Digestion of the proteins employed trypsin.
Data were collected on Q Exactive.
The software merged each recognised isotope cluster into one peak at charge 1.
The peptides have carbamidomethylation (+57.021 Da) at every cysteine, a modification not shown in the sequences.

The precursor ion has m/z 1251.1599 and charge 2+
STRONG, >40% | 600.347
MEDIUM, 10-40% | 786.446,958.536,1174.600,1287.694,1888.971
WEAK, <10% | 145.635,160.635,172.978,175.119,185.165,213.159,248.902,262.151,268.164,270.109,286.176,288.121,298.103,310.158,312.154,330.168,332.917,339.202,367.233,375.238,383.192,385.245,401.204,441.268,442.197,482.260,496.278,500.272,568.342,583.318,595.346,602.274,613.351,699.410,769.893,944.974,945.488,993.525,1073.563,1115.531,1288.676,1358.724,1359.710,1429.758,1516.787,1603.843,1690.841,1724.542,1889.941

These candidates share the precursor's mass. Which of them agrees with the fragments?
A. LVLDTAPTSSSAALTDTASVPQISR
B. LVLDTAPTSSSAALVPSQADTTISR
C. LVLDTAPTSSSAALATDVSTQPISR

Candidate A: LVLDTAPTSSSAALTDTASVPQISR.

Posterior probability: 0.99
Annotation:
m/z 175.119: y_1
m/z 185.165: a_2
m/z 213.159: b_2
m/z 262.151: y_2
m/z 268.164: int. ALT-H2O
m/z 270.109: int. DTA-H2O
m/z 286.176: int. ALT
m/z 288.121: int. DTA
m/z 312.154: int. LDT-H2O
m/z 330.168: int. LDT
m/z 339.202: int. PQI
m/z 375.238: y_3
m/z 401.204: int. LDTA
m/z 441.268: b_4
m/z 583.318: y_5-NH3
m/z 595.346: b_6-H2O
m/z 600.347: y_5
m/z 613.351: b_6
m/z 699.410: y_6
m/z 786.446: y_7
m/z 944.974: y_19++
m/z 958.536: y_9
m/z 1073.563: y_10
m/z 1174.600: y_11
m/z 1287.694: y_12
m/z 1358.724: y_13
m/z 1429.758: y_14
m/z 1516.787: y_15
m/z 1603.843: y_16
m/z 1690.841: y_17
m/z 1888.971: y_19